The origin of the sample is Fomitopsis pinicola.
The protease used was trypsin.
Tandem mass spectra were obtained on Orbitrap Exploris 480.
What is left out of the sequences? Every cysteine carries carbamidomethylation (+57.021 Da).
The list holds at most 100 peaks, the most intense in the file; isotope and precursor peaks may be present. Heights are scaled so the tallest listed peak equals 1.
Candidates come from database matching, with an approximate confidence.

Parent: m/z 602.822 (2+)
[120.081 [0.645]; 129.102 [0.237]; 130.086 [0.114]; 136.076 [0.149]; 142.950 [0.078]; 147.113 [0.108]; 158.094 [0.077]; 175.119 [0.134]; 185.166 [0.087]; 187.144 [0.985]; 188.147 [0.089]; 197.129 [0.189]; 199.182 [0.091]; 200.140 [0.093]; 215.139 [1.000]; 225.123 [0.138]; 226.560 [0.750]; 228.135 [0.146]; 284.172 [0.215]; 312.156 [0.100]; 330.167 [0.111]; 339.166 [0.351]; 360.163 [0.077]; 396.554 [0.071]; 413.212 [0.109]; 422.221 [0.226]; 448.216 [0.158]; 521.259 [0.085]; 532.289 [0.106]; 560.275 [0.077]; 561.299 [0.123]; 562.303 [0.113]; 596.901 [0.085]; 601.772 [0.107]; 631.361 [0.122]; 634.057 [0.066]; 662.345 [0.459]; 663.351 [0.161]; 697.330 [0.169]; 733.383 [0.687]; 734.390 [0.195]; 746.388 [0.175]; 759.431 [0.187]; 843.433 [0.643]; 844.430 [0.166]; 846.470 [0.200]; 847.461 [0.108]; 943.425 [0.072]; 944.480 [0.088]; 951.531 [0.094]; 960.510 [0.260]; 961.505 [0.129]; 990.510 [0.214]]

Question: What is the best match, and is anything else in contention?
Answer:
- TLFPDVTFHK	99%

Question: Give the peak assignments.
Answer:
  120.081 imm. F
  129.102 y1-H2O
  130.086 y1-NH3
  147.113 y1
  187.144 a2
  188.147 a2 13C
  197.129 b2-H2O
  215.139 b2
  284.172 y2
  312.156 PDV internal
  413.212 y7-H2O++
  422.221 y7++
  532.289 y4
  560.275 PDVTF internal
  631.361 y5
  697.330 PDVTFH internal
  746.388 y6
  843.433 y7
  844.430 y7 13C
  990.510 y8
Likely co-fragmented peptide: ELNLATLSGER/2 at m/z 601.82, with y1 175.119, y4 448.216, y5 561.299, y6 662.345, y7 733.383, y8 846.470, y9 960.510